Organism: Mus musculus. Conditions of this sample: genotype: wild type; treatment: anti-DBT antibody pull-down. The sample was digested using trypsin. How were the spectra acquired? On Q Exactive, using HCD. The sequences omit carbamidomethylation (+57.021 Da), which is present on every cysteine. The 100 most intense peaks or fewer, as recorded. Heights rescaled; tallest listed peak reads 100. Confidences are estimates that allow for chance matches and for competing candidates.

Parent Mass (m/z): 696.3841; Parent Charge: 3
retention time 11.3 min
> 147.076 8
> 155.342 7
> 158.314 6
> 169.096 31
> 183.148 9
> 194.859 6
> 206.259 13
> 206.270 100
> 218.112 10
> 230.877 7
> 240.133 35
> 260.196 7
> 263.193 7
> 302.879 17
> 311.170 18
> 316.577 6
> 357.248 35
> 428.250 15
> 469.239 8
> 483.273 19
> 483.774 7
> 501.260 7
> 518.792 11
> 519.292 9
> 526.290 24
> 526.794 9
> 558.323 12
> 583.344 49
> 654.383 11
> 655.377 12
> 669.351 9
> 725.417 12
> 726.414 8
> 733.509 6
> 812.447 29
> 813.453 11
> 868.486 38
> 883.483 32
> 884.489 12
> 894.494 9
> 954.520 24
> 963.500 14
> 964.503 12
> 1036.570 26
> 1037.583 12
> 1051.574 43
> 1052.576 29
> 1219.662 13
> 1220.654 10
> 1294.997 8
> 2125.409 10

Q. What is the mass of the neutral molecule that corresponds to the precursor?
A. The expression (m/z − 1.00728) × 3 evaluates to 2086.130 Da.

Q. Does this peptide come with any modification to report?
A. The answer is no.

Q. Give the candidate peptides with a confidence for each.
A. KETAKPAAAPAPAASAAPEPLK (high)

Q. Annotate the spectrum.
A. 169.096 PA internal, 240.133 b2-H2O, 260.196 y2, 311.170 PAAA internal, 357.248 y3, 469.239 PAASAA internal, 483.273 b10++, 483.774 b10++ 13C, 518.792 b11++, 519.292 b11++ 13C, 526.290 y11++, 526.794 y11++ 13C, 558.323 b5, 583.344 y5, 654.383 y6, 655.377 b6, 725.417 y7, 726.414 y7 13C, 812.447 y8, 813.453 y8 13C, 868.486 b9, 883.483 y9, 884.489 y9 13C, 954.520 y10, 1036.570 b11, 1051.574 y11, 1052.576 y11 13C, 1219.662 y13